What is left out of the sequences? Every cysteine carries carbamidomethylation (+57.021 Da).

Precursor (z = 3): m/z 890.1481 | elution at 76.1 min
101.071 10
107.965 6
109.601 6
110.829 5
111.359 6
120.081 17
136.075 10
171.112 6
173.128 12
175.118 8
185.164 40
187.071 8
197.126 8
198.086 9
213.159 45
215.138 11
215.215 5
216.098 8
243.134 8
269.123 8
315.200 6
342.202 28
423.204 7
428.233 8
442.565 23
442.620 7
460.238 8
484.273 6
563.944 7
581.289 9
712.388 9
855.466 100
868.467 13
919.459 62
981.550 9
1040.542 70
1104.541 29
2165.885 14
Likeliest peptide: IVEIGEAVGIIAAQSIGQPGTQLTM(+15.99)R (prob. 90%)
Modified residues: oxidation on M25; Elemental formula: C115H198N32O38S; Mass error: -1.5 ppm; Matched intensity: 69%; Bond coverage: 9 of 25; Precursor neutral mass: 2667.422 Da; Residues whose order the peaks leave open: I1-V2, I4-A7, V8-G9, I11-I16, G17-Q18, P19-L23, T24-M25
Fragment ions: immonium Q 101.071, y1 175.118, a2 185.164, b2 213.159, b3 342.202, y3 423.204, y8-CH4SO 2+ 428.233, y8 2+ 460.238, b7 712.388, y8-CH4SO 855.466, b9 868.467, y8 919.459, b10 981.550, y10-CH4SO 1040.542, y10 1104.541

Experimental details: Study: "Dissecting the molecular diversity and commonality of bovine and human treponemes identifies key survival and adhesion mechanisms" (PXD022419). Proteins were digested with trypsin. Instrument | Q Exactive.